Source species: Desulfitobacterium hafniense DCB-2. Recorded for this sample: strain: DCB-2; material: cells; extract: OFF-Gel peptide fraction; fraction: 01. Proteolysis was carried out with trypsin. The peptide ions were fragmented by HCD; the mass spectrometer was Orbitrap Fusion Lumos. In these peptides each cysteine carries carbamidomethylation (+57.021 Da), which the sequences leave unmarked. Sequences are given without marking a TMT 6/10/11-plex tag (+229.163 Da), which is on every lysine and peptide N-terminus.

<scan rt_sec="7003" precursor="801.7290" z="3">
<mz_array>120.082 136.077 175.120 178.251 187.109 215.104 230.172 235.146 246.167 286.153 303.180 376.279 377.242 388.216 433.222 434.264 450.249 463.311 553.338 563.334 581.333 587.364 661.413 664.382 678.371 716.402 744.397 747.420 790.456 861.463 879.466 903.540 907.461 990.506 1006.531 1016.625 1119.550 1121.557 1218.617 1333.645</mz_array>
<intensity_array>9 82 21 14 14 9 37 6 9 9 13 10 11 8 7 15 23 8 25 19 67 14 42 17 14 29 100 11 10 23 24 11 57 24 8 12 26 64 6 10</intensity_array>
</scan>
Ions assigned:
175.12  y1 +R
303.18  y2 +Q
450.25  y3 +F
563.33  y4 +L
664.38  y5 +T
377.24  b1 +F
434.26  b2 +G
581.33  b3 +F
744.40  b4 +Y
907.46  b5 +Y
1006.53  b6 +V
1121.56  b7 +D
286.15  y2-NH3
433.22  y3-NH3
747.42  y6-CH4SO
861.46  y7-CH4SO
990.51  y8-CH4SO
1119.55  y9-CH4SO
1218.62  y10-CH4SO
1333.65  y11-CH4SO
553.34  a3
716.40  a4
879.47  a5
187.11  int. VD-CO
215.10  int. VD
120.08  imm F
136.08  imm Y
230.17  intact tag
Best candidate: FGFYYVDVEENM(ox)TLFQR, near certain
Modifications: oxidation on M12
Calculated monoisotopic mass: 2402.1456 Da
Bonds covered: 12 of 16
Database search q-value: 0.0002
From protein: Thioredoxin domain protein (Dhaf_0241, B8G0P0)
Protein positions: 52-68